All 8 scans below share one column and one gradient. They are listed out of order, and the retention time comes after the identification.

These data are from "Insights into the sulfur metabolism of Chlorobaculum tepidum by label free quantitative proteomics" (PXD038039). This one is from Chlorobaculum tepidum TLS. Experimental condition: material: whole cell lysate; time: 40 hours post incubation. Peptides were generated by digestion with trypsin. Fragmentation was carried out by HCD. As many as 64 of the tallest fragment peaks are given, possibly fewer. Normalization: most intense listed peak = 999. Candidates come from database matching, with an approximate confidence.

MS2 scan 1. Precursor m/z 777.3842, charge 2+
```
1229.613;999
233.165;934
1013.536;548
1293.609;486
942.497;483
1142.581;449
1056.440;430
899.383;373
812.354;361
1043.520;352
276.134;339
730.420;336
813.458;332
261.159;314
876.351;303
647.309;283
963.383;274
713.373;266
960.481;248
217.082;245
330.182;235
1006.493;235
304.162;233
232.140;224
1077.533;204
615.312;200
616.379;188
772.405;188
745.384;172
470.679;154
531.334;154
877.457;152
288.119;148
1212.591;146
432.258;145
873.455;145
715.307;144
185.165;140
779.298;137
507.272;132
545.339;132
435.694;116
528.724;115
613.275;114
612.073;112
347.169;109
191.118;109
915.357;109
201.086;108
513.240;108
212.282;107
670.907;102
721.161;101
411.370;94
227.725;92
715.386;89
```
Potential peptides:
1. FLSEAEM[+15.9949]NALKER [0.99]
Matched peaks: 233.165: a2, 261.159: b2, 288.119: int SEA, 304.162: y2, 330.182: b3-H2O, 432.258: y3, 545.339: y4, 615.312: y11-CH4SO 2+, 616.379: y5, 647.309: y11 2+, 730.420: y6, 745.384: precursor-CH4SO 2+, 813.458: y7-CH4SO, 877.457: y7, 942.497: y8-CH4SO, 1006.493: y8, 1013.536: y9-CH4SO, 1077.533: y9, 1142.581: y10-CH4SO, 1229.613: y11-CH4SO, 1293.609: y11
Eluted at 81.6 min

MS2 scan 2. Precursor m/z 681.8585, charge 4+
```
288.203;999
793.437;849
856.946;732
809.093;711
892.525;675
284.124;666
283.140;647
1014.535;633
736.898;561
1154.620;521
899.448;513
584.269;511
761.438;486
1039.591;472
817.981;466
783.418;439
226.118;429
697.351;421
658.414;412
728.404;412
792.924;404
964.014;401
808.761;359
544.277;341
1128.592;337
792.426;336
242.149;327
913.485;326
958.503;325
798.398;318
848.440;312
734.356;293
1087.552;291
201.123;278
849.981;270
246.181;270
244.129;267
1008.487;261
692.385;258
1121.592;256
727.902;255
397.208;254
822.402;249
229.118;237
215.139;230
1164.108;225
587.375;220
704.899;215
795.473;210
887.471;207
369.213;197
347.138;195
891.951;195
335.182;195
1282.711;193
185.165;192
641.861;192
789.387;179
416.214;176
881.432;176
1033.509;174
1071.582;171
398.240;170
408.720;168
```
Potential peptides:
1. GDKPADITTLEEATKDFPHAIDLVK [0.99]
Matched peaks: 201.123: int DI-CO, 215.139: int IT, 226.118: b5-H2O 2+, 229.118: int DI, 244.129: int DK, 246.181: y2, 283.140: b3-H2O, 284.124: b3-NH3, 397.208: int PADI, 398.240: y7 2+, 416.214: int ATKD, 584.269: b6, 587.375: y5, 641.861: y11 2+, 658.414: y6, 692.385: y12 2+, 697.351: b7, 727.902: y13 2+, 728.404: y13 2+ isotope, 783.418: y14-H2O 2+, 789.387: b22 3+, 792.426: y14 2+, 792.924: y14 2+ isotope, 795.473: y7, 798.398: b8, 808.761: y22 3+, 809.093: y22 3+ isotope, 848.440: y15-NH3 2+, 856.946: y15 2+, 881.432: b9-H2O, 892.525: y8, 899.448: b9, 913.485: y16 2+, 964.014: y17 2+, 1014.535: y18 2+, 1039.591: y9, 1128.592: y20 2+, 1154.620: y10, 1164.108: y21 2+, 1282.711: y11
Eluted at 158.8 min

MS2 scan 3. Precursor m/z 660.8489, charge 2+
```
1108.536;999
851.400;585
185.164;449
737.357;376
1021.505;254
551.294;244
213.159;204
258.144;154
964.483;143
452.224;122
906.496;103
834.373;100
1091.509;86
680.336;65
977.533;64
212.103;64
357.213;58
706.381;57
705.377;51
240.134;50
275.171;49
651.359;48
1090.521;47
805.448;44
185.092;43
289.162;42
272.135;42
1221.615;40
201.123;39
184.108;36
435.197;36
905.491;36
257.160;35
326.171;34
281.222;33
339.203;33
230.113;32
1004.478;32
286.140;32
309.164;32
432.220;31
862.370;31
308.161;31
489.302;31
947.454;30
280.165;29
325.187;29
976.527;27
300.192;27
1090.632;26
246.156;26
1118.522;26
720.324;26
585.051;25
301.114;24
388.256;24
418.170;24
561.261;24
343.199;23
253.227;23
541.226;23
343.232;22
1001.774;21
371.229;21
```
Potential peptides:
1. VLSGLNGEVYNR [0.99]
Matched peaks: 185.164: a2, 201.123: int LS, 213.159: b2, 240.134: int LSG-H2O, 258.144: int LSG, 272.135: y2-NH3, 286.140: int GEV, 289.162: y2, 300.192: b3, 301.114: int NGE, 339.203: b4-H2O, 357.213: b4, 371.229: int LSGL, 435.197: y3-NH3, 452.224: y3, 551.294: y4, 680.336: y5, 720.324: y6-NH3, 737.357: y6, 834.373: y7-NH3, 851.400: y7, 947.454: y8-NH3, 964.483: y8, 1004.478: y9-NH3, 1021.505: y9, 1090.521: y10-H2O, 1091.509: y10-NH3, 1108.536: y10, 1221.615: y11
Probably mixed in: QTLATVTDTIQK, charge 2, m/z 659.87; its peaks: 230.113: b2, 275.171: y2, 343.199: b3, 388.256: y3, 489.302: y4, 705.377: y6, 905.491: y8, 976.527: y9
Eluted at 84.7 min

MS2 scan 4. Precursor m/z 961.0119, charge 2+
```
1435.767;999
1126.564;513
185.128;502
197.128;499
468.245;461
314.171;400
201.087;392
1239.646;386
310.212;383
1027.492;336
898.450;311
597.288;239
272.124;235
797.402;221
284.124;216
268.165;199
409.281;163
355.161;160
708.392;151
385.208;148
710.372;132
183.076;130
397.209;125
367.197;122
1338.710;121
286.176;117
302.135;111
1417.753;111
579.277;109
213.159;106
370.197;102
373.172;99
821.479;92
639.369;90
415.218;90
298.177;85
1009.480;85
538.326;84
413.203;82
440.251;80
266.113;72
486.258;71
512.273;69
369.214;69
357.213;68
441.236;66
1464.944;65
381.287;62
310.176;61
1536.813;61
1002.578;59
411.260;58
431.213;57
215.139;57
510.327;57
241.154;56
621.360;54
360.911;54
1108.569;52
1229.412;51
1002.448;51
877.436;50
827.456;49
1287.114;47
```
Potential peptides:
1. LAEATPVIVETSIETGYK [0.99]
Matched peaks: 183.076: int AE-H2O, 185.128: b2, 197.128: int PV, 201.087: int AE, 213.159: int VI, 272.124: int AEA, 284.124: int EAT-H2O, 286.176: a3, 298.177: int TPV, 302.135: int EAT, 310.176: y2, 310.212: int PVI, 314.171: b3, 357.213: a4, 367.197: y3, 369.214: int ATPV, 373.172: int AEAT, 385.208: b4, 409.281: int PVIV, 411.260: int TPVI, 431.213: int ETSI, 468.245: y4, 486.258: b5, 538.326: int PVIVE, 579.277: y5-H2O, 597.288: y5, 639.369: int PVIVET, 710.372: y6, 797.402: y7, 898.450: y8, 1009.480: y9-H2O, 1027.492: y9, 1126.564: y10, 1239.646: y11, 1338.710: y12, 1417.753: y13-H2O, 1435.767: y13, 1536.813: y14
Eluted at 127.4 min

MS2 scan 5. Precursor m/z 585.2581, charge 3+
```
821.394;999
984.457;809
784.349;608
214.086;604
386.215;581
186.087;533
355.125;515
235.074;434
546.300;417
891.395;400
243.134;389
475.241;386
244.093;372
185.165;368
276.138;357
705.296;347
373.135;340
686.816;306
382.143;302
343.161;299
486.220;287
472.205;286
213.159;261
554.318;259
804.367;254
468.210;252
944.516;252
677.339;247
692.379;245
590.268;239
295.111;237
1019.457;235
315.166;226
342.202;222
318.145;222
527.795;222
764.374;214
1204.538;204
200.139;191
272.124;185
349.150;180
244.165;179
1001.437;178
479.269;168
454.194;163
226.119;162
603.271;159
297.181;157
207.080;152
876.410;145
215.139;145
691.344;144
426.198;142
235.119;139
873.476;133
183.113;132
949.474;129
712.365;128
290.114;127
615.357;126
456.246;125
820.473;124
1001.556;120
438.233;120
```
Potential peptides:
1. M[+15.9949]SFPAGQQSVDDHYR [0.99]
Matched peaks: 207.080: a2, 235.074: b2, 318.145: b3-CH4SO, 382.143: b3, 475.241: y3, 590.268: y4, 686.816: y12 2+, 705.296: y5, 804.367: y6, 891.395: y7, 1001.437: y8-H2O, 1019.457: y8, 1204.538: y10
Probably mixed in: NAYGSMGGGSLR, charge 2, m/z 585.27; its peaks: 186.087: b2, 349.150: b3, 546.300: y6, 677.339: y7, 764.374: y8, 821.394: y9, 984.457: y10
Eluted at 67.1 min

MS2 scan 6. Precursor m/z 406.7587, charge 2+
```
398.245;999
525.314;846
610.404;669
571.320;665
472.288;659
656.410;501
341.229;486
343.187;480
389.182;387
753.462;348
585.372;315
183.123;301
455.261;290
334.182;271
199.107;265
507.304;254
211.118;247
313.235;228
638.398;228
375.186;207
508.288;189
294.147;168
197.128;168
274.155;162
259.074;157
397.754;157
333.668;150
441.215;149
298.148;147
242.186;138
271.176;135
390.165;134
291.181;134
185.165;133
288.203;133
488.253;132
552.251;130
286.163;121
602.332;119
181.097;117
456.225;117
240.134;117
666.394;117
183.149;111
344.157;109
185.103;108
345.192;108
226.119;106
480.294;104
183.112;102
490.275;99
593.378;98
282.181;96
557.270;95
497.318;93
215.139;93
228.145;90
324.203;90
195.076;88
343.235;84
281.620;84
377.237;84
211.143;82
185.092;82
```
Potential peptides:
1. RAIPSIR [0.99]
Matched peaks: 183.149: int IP-CO, 185.092: int PS, 211.118: b2-NH3, 211.143: int IP, 228.145: b2, 271.176: y2-NH3, 282.181: int AIP, 288.203: y2, 313.235: a3, 324.203: b3-NH3, 341.229: b3, 397.754: precursor-H2O 2+, 398.245: precursor-NH3 2+, 455.261: y4-NH3, 472.288: y4, 497.318: a5, 507.304: b5-H2O, 508.288: b5-NH3, 525.314: b5, 585.372: y5, 610.404: a6, 638.398: b6, 656.410: y6
Eluted at 62.9 min

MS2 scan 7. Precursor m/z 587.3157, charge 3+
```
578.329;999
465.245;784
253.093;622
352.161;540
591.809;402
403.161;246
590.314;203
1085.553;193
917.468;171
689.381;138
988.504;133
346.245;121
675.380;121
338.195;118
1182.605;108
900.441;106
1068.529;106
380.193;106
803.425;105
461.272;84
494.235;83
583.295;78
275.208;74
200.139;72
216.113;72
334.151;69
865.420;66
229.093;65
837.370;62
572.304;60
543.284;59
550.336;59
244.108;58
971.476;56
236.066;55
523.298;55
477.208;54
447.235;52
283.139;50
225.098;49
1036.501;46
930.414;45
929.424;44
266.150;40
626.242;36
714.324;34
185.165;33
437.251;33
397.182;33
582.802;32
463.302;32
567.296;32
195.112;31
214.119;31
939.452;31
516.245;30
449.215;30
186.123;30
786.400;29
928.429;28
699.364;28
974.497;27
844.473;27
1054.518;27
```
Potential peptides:
1. DHVIIPPANNVEDAKK [0.99]
Matched peaks: 186.123: int NV-CO, 195.112: int PP, 200.139: int AK, 214.119: int NV, 225.098: a2, 229.093: int NN, 253.093: b2, 266.150: int PPA, 275.208: y2, 283.139: int PAN, 334.151: b3-H2O, 338.195: b6 2+, 346.245: y3, 352.161: b3, 380.193: int PPAN, 397.182: int PANN, 437.251: a4, 447.235: b4-H2O, 461.272: y4, 463.302: int HVII, 465.245: b4, 494.235: int PPANN, 543.284: y10 2+, 550.336: a5, 572.304: y5-H2O, 578.329: b5, 582.802: y11-H2O 2+, 583.295: y11-NH3 2+, 590.314: y5, 591.809: y11 2+, 675.380: b6, 689.381: y6, 786.400: y7-NH3, 803.425: y7, 900.441: y8-NH3, 917.468: y8, 971.476: y9-NH3, 988.504: y9, 1068.529: y10-NH3, 1085.553: y10, 1182.605: y11
Eluted at 72.6 min

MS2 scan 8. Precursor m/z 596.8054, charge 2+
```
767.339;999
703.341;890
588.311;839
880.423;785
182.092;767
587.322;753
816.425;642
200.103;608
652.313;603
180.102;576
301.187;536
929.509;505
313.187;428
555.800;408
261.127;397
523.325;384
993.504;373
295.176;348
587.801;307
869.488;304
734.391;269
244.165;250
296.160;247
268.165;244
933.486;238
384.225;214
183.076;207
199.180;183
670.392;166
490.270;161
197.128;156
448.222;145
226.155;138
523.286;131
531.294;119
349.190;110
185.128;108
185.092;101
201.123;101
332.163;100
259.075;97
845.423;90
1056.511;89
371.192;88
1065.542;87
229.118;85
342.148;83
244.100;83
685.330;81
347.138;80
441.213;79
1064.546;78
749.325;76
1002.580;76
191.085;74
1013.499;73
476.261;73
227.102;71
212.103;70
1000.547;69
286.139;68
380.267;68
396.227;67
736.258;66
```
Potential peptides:
1. QAIIDGFM[+15.9949]GPK [0.99]
Matched peaks: 182.092: b2-H2O, 183.076: b2-NH3, 185.128: int AI, 200.103: b2, 201.123: int ID-CO, 226.155: y2-H2O, 229.118: int ID, 244.165: y2, 286.139: int IDG, 295.176: b3-H2O, 296.160: b3-NH3, 301.187: y3, 313.187: b3, 384.225: y4-CH4SO, 448.222: y4, 523.286: b5-H2O, 531.294: y5-CH4SO, 587.801: precursor-H2O 2+, 588.311: y6-CH4SO, 652.313: y6, 703.341: y7-CH4SO, 749.325: y7-H2O, 767.339: y7, 816.425: y8-CH4SO, 880.423: y8, 929.509: y9-CH4SO, 993.504: y9, 1000.547: y10-CH4SO, 1064.546: y10, 1065.542: y10 isotope
Probably mixed in: IM[+15.9949]AQFPPM[+15.9949]VK, charge 2, m/z 597.31; its peaks: 261.127: b2, 332.163: b3, 490.270: y4, 587.322: y5, 734.391: y6, 933.486: y8
Eluted at 99.3 min